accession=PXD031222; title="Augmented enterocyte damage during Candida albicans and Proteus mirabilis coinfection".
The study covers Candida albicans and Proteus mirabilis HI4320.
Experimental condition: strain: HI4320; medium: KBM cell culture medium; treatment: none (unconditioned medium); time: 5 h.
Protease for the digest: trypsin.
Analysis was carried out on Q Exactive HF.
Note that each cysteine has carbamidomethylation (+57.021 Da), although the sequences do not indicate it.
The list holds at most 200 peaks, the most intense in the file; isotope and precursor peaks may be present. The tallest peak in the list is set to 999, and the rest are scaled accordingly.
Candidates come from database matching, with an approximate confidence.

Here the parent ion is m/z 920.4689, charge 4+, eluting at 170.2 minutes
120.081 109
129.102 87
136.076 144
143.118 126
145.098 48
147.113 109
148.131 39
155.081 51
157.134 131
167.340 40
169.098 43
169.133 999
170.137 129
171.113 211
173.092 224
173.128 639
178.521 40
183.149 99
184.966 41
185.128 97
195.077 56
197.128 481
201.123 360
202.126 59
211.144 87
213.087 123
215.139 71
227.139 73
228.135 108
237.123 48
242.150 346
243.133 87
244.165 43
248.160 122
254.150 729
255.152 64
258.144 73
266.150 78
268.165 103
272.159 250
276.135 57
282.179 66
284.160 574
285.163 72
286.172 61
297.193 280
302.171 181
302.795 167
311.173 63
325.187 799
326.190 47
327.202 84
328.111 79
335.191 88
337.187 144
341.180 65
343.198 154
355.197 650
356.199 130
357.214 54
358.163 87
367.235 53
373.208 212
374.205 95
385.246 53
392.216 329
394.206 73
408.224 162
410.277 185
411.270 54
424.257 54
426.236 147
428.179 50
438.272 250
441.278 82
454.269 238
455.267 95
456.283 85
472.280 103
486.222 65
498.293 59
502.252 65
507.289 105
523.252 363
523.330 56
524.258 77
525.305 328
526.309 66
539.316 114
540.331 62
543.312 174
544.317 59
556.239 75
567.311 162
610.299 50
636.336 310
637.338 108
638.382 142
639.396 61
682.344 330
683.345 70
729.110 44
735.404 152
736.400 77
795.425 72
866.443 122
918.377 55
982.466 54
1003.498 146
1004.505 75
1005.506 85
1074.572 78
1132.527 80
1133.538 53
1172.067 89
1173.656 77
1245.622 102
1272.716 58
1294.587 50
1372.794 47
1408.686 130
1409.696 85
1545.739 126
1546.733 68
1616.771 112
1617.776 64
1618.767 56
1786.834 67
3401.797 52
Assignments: y1-H2O+ 129.10, imm Y 136.08, y1+ 147.11, a2+ 173.13, b2+ 201.12, b2+ M+1 202.13, internal VGA 228.14, internal AVA 242.15, y2+ 248.16, internal PVG 254.15, internal PVG M+1 255.15, internal LTA-H2O 268.17, internal TAV 272.16, internal ALP 282.18, b3-H2O+ 284.16, b3-H2O+ M+1 285.16, internal LTA 286.17, b3+ 302.17, internal PVGA 325.19, internal PVGA M+1 326.19, internal DPD 328.11, y3+ 335.19, internal TAVA 343.20, b4-H2O+ 355.20, b4-H2O+ M+1 356.20, internal LPVG 367.24, b4+ 373.21, y4-H2O+ 374.21, internal LTAV 385.25, y4+ 392.22, internal PDSQ 428.18, internal PVGAL 438.27, b5-H2O+ 454.27, b5+ 472.28, y9++ 502.25, y5+ 523.25, y5+ M+1 524.26, b6-H2O+ 525.31, b6-H2O+ M+1 526.31, b6+ 543.31, b6+ M+1 544.32, internal PVGALE 567.31, y6+ 636.34, y6+ M+1 637.34, b7-H2O+ 638.38, y7+ 735.40, y8+ 866.44, y9+ 1003.50, y9+ M+1 1004.51, y9+ M+2 1005.51, y10+ 1132.53, y10+ M+1 1133.54, y11+ 1245.62, y12+ 1408.69, y12+ M+1 1409.70, y13+ 1545.74, y13+ M+1 1546.73, y14+ 1616.77, y14+ M+1 1617.78, y14+ M+2 1618.77
Candidate: SLTAVALPVGALEDPDSQQGLAHYLEHMVLMGSTK - very high, 99%
Modifications: none; Chemical formula: C161H260N42O52S2; Monoisotopic mass: 3677.8433 Da; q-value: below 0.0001; Source protein: Protease 3 (ptrA, B4F2F8)